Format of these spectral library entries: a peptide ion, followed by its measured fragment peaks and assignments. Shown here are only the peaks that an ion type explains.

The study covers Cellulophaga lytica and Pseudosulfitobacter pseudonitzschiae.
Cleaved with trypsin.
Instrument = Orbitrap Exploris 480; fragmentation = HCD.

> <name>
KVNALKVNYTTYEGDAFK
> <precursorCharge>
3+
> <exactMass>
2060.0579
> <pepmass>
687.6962
(120.081,13) imm F
(129.102,100) y(1)-H2O
(130.087,10) y(1)-NH3
(136.076,24) imm Y
(147.113,18) y(1)
(214.119,8) int(VN)
(228.171,9) b(2)
(285.156,9) int(VNA)
(294.181,15) y(2)
(299.172,11) int(NAL)
(365.220,19) y(3)
(498.341,7) a(5)
(509.309,7) b(5)-NH3
(526.335,26) b(5)
(537.268,24) y(5)
(654.433,10) b(6)
(666.307,23) y(6)
(681.693,9) parent-H2O 3+
(682.023,18) parent-NH3 3+
(753.503,8) b(7)
(768.373,7) y(13) 2+
(829.374,36) y(7)
(848.930,10) b(15) 2+
(908.948,7) y(16)-NH3 2+
(917.457,30) y(16) 2+
(930.422,51) y(8)
(966.990,15) y(17) 2+
(1031.466,42) y(9)
(1194.535,16) y(10)
(1308.579,19) y(11)
(1407.651,14) y(12)
Confidence in the match: high

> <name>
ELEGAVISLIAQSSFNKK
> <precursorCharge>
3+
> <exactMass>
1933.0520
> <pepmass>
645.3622
(102.055,42) a(1)
(120.081,44) imm F
(129.102,27) y(1)-H2O
(147.113,25) y(1)
(187.071,21) int(EG)
(215.139,84) a(2)
(225.123,32) b(2)-H2O
(228.135,16) int(GAV)
(243.134,24) b(2)
(258.109,16) int(EGA)
(411.187,38) b(4)-H2O
(568.328,19) y(10) 2+
(611.844,47) y(11) 2+
(623.354,17) y(5)
(668.387,64) y(12) 2+
(710.387,32) y(6)
(717.919,33) y(13) 2+
(781.950,53) y(15) 2+
(838.443,38) y(7)
(846.470,36) y(16) 2+
(909.482,100) y(8)
(1022.560,56) y(9)
(1135.653,24) y(10)
(1222.681,58) y(11)
Confidence in the match: high